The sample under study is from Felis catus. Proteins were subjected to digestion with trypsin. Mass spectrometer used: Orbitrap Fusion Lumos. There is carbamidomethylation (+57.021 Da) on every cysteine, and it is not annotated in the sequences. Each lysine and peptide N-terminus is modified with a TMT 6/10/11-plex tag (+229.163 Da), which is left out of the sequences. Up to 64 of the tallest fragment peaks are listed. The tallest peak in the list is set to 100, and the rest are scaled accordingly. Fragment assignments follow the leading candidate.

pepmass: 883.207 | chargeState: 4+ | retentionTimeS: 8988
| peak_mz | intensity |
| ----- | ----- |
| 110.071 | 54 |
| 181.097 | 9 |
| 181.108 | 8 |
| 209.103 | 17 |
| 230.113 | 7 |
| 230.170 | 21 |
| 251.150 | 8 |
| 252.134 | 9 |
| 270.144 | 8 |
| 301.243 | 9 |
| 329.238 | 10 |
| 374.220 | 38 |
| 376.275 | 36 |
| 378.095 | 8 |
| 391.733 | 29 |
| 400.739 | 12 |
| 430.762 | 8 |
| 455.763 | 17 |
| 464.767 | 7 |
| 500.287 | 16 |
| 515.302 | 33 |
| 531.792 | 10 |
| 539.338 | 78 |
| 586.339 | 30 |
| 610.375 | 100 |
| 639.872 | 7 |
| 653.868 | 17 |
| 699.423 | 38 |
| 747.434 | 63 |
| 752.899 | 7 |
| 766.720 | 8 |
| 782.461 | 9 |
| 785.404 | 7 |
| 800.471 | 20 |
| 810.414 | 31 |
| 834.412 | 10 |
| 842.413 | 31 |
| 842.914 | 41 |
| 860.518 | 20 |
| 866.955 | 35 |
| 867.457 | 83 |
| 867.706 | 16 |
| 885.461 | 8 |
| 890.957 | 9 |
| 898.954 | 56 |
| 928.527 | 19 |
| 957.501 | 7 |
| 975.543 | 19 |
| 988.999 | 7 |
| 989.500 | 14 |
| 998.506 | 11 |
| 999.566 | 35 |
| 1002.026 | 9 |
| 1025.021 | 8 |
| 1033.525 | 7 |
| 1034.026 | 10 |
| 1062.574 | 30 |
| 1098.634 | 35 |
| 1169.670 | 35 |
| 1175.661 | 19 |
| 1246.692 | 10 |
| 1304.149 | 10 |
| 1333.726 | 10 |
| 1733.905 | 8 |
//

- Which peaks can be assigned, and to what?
  376.275 = y1, 539.338 = y2, 610.375 = y3, 747.434 = y4, 374.220 = y4++, 860.518 = y5, 430.762 = y5++, 975.543 = y6, 1062.574 = y7, 531.792 = y7++, 1175.661 = y8, 1246.692 = y9, 1333.726 = y10, 1733.905 = y14, 867.457 = y14++, 329.238 = b1, 515.302 = b3, 586.339 = b4, 699.423 = b5, 800.471 = b6, 928.527 = b7, 999.566 = b8, 1098.634 = b9, 1169.670 = b10, 653.868 = b11++, 842.413 = b14++, 898.954 = b15++, 1033.525 = b18++, 810.414 = y13-NH3++, 782.461 = b6-H2O, 988.999 = b17-H2O++, 989.500 = b17-NH3++, 301.243 = a1, 181.108 = int AH-CO, 209.103 = int AH, 230.113 = int TQ, 251.150 = int LH, 252.134 = int PTA-H2O, 270.144 = int PTA, 378.095 = int M[+15.9949]DD, 110.071 = imm H, 230.170 = cleaved tag, 842.914 = b14++ iso1, 1034.026 = b18++ iso1

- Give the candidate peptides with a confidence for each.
  VADALTQAVAHM[+15.9949]DDLPTAMSALSDLHAYK, 0.99

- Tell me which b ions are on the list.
  b1, b3, b4, b5, b6, b7, b8, b9, b10, b11, b14, b15 and b18.

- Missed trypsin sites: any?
  Zero.